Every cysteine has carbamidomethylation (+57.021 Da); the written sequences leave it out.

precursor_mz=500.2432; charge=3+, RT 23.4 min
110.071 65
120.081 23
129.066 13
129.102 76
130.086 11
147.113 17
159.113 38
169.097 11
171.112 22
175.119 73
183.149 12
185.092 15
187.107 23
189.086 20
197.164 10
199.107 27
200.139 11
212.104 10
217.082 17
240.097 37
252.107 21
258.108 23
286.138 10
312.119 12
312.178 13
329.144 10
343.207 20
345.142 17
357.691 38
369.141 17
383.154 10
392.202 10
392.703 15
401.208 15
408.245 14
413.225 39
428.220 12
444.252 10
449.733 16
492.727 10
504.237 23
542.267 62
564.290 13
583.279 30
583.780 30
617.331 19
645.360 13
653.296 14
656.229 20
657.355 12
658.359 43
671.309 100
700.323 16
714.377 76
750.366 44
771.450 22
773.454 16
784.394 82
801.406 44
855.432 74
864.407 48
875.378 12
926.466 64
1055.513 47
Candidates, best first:
  VSEQEAALEETHR, secure
Modifications: none; Chemical formula: C61H99N19O25; Error: +1.2 ppm; Intensity explained: 52%; Bond coverage: 11 of 12; Precursor neutral mass: 1497.708 Da; Residues whose order the peaks leave open: E3-Q4
What each peak is: {"175.119": "y1+", "312.178": "y2+", "413.225": "y3+", "542.267": "y4+", "671.309": "y5+", "784.394": "y6+", "392.703": "y6++", "855.432": "y7+", "428.220": "y7++", "926.466": "y8+", "1055.513": "y9+", "700.323": "y12++", "187.107": "b2+", "653.296": "y5-H2O+", "583.279": "y10-H2O++", "583.780": "y10-NH3++", "169.097": "b2-H2O+", "159.113": "a2+", "189.086": "internal-SE-CO", "217.082": "internal-SE", "240.097": "internal-EQ-H2O", "258.108": "internal-EQ", "329.144": "internal-QEA", "345.142": "internal-SEQ", "110.071": "imm. H"}

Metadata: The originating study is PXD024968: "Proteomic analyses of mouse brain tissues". Sample: Mus musculus. Proteins were digested with trypsin. MS2 spectra: HCD, acquired on Q Exactive HF.